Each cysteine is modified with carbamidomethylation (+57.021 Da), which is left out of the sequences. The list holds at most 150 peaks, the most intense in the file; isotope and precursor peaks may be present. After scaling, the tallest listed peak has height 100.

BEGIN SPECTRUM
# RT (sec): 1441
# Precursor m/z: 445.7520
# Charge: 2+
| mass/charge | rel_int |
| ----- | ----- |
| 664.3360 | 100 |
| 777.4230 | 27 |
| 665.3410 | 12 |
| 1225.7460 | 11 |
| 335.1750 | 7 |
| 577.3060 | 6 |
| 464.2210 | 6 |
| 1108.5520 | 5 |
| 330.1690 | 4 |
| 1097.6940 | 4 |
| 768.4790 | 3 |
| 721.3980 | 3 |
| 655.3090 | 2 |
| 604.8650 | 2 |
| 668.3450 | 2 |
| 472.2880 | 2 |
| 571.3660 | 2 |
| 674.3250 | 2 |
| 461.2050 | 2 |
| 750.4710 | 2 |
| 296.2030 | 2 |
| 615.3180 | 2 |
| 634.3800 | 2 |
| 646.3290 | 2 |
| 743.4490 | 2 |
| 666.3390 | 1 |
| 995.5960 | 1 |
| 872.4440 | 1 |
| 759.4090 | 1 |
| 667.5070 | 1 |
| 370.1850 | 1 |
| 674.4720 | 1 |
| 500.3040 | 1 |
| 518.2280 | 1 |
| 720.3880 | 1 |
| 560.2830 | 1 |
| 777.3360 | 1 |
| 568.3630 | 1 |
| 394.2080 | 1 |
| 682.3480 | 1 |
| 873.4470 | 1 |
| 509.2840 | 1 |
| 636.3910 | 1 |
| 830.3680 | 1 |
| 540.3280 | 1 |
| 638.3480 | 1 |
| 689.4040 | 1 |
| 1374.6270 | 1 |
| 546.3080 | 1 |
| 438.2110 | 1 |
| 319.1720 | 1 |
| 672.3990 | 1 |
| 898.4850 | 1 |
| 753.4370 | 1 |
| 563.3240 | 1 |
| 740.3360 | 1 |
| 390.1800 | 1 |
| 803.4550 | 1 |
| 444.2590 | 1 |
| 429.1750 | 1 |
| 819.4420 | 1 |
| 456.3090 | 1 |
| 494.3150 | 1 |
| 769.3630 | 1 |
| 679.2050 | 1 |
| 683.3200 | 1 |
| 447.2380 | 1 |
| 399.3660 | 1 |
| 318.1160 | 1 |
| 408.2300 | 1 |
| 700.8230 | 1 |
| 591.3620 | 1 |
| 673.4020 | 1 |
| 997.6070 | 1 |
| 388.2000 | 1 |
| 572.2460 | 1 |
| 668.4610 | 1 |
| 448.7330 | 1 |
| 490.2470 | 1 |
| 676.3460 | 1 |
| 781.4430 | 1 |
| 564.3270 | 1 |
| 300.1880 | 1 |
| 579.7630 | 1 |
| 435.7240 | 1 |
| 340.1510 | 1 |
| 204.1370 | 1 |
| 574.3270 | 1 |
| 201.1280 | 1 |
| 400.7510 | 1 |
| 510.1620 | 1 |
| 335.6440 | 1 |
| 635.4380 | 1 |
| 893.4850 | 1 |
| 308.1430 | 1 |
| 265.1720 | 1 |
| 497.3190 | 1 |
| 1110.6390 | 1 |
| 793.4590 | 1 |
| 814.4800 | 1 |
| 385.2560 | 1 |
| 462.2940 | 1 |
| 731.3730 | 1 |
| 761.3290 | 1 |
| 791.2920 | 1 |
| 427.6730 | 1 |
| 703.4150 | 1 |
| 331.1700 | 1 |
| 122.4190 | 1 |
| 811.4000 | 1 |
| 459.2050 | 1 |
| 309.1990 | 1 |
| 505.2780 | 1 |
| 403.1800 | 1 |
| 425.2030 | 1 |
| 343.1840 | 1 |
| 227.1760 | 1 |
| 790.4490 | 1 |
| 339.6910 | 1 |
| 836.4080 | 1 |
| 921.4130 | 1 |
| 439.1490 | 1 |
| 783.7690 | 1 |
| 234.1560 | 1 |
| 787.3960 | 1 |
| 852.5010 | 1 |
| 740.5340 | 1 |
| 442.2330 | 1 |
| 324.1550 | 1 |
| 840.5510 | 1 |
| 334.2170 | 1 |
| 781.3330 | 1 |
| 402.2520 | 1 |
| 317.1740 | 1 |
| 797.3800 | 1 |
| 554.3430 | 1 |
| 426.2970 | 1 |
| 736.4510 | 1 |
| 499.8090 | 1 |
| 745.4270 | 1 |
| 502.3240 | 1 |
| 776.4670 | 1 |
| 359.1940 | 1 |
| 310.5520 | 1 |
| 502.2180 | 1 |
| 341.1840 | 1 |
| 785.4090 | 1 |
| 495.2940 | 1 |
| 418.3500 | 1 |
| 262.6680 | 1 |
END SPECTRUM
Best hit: LISLEMGK (90%)
Mods: none | Formula: C39H71N9O12S | Error: -5.4 ppm | Bonds covered: 6 of 7 | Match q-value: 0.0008 | Stretches of unproven order: G7-K8
Fragment annotation: 664.3360 [y6]; 777.4230 [y7]; 665.3410 [y6 13C]; 335.1750 [y3]; 577.3060 [y5]; 464.2210 [y4]; 330.1690 [int. SLE]; 646.3290 [y6-18]; 666.3390 [y6 13C2]; 759.4090 [y7-18]; 560.2830 [y5-17]; 318.1160 [int. EMG]; 204.1370 [y2]; 331.1700 [int. SLE 13C]; 227.1760 [b2]

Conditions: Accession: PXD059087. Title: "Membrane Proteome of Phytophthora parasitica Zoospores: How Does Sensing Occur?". This sample is of Phytophthora nicotianae origin. Flagella and cell bodies separated, membrane proteins enriched (Mem-PER kit), SDS-PAGE gel bands trypsin-digested, C18 desalted; nanoElute C18 Aurora column, timsTOF Pro, positive DDA-PASEF, PEAKS label-free quantification. Sample details: material: zoospore flagella membrane fraction; time: zoospore stage; medium: V8 liquid medium, then 2% water agar for 7 days, zoospores released in water; extract: membrane-enriched (Mem-PER), SDS-PAGE gel band in-gel tryptic digest. Digestion of the proteins employed trypsin. Instrument for these spectra: timsTOF Pro.